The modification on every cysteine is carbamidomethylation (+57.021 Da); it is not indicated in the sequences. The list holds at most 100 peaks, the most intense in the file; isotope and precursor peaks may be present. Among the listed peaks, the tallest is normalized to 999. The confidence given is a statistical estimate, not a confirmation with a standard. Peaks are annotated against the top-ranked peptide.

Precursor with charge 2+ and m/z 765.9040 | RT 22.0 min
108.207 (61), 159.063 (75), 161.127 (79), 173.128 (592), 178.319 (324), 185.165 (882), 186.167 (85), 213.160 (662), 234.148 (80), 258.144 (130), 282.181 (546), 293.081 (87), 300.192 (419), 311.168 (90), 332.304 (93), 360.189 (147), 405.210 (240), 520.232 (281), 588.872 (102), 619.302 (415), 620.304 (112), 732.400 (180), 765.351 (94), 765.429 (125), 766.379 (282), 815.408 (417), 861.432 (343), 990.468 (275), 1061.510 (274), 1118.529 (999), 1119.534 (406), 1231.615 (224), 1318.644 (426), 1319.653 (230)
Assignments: a2 at 185.165, a2 isotope at 186.167, b2 at 213.160, y2 at 234.148, int. SIG at 258.144, b3-H2O at 282.181, b3 at 300.192, y4 at 405.210, y5 at 520.232, y6 at 619.302, y6 isotope at 620.304, y7 at 732.400, y8 at 861.432, y9 at 990.468, y10 at 1061.510, y11 at 1118.529, y11 isotope at 1119.534, y12 at 1231.615, y13 at 1318.644, y13 isotope at 1319.653
Peptide candidates:
1. LVSIGAEEIVDGNSK	99%
Intensity explained: 74%
Backbone bonds with an ion: 11 of 14
Measured neutral mass: 1529.793 Da
Residues whose order the peaks leave open: L1-V2, G12-N13, S14-K15

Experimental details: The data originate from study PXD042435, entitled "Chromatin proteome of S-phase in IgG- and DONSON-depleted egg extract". The sample was prepared from Xenopus laevis. Sample details: material: egg extract replicating chromatin; fraction: band 06. Protease used: trypsin. Mass spectrometer used: Orbitrap Fusion Lumos.